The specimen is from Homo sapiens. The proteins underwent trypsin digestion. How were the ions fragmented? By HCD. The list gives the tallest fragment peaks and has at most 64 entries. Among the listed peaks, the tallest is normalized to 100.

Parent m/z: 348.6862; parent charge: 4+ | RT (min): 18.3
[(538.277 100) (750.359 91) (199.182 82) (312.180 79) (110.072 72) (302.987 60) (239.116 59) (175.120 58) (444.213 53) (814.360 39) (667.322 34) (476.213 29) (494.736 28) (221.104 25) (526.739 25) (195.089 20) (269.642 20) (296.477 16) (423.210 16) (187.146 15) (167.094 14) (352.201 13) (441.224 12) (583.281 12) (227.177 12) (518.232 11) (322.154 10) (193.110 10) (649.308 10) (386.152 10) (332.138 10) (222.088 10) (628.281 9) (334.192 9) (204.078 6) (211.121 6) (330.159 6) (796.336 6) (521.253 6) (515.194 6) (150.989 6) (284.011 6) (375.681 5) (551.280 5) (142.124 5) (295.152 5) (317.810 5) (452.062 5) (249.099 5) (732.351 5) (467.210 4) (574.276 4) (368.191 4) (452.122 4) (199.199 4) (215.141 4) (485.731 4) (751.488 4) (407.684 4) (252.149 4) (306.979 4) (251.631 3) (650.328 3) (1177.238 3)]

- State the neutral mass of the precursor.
  Take the m/z, subtract 1.00728, multiply what remains by 4, and you get 1390.716 Da.

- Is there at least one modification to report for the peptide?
  Yep: oxidation on M6.

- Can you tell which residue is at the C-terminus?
  Arginine, i.e. R.

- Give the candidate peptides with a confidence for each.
    LILTHM[Oxidation]EPEHR (prob. 99%)

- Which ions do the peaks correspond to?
  110.072 [imm H], 175.120 [y1], 187.146 [LT-CO internal], 199.182 [a2], 211.121 [TH-CO internal], 215.141 [LT internal], 221.104 [TH-H2O internal], 227.177 [b2], 239.116 [TH internal], 269.642 [y4^2], 295.152 [y2-NH3], 312.180 [y2], 317.810 [y7^3], 334.192 [LTH-H2O internal], 352.201 [LTH internal], 375.681 [y6-CH4SO^2], 386.152 [THM[Oxidation] internal], 407.684 [y6^2], 423.210 [y3-H2O], 441.224 [y3], 444.213 [y7-CH4SO^2], 467.210 [y7-H2O^2], 476.213 [y7^2], 494.736 [y8-CH4SO^2], 515.194 [THM[Oxidation]E internal], 521.253 [y4-NH3], 526.739 [y8^2], 538.277 [y4], 551.280 [y9-CH4SO^2], 574.276 [y9-H2O^2], 583.281 [y9^2], 649.308 [y5-H2O], 667.322 [y5], 750.359 [y6-CH4SO], 814.360 [y6]

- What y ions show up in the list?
  y1, y2, y3, y4, y5, y6, y7, y8 and y9.